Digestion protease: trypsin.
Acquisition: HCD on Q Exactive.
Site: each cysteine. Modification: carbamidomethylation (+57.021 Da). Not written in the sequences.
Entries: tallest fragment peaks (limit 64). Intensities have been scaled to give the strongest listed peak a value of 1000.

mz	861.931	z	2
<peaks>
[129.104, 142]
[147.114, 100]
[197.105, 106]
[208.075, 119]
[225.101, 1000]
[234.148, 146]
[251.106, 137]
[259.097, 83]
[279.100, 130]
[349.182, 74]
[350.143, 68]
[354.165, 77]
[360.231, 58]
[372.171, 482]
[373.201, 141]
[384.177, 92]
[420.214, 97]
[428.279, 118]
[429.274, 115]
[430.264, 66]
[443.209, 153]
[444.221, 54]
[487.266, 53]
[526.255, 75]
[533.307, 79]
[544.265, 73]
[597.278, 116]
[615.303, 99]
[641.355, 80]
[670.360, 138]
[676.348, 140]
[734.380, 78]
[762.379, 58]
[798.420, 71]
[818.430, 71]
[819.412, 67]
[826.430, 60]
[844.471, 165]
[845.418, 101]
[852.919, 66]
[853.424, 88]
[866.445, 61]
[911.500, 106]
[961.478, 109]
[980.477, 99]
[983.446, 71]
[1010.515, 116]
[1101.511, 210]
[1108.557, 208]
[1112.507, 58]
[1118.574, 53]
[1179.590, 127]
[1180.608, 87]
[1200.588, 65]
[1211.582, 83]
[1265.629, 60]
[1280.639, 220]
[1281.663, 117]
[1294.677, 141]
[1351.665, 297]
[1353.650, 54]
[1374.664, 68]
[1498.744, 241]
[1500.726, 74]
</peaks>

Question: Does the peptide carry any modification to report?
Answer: No.

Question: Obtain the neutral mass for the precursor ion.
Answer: 1721.847 Da, calculated as (m/z − 1.00728) × 2.

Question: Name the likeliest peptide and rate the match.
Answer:
1. SHFATAFYQHLADSK, 0.99

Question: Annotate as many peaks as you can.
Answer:
129.104,y1-H2O
147.114,y1
197.105,a2
225.101,b2
234.148,y2
354.165,b3-H2O
372.171,b3
420.214,y4
443.209,b4
544.265,b5
597.278,b6-H2O
615.303,b6
670.360,y6
676.348,y12++
798.420,y7
852.919,precursor-H2O++
853.424,precursor-H2O++ isotope
961.478,y8
1108.557,y9
1179.590,y10
1280.639,y11
1351.665,y12
1374.664,b12
1498.744,y13

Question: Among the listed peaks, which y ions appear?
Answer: y1, y2, y4, y6, y7, y8, y9, y10, y11, y12 and y13.

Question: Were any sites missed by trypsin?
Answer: Missed sites: 0.

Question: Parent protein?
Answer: Antithrombin-III (SERPINC1, P41361, Bos taurus), residues 89 to 103.

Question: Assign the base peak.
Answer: Ion b2 is the peak at m/z 225.101: the first 2 residues (SH), charge 1+.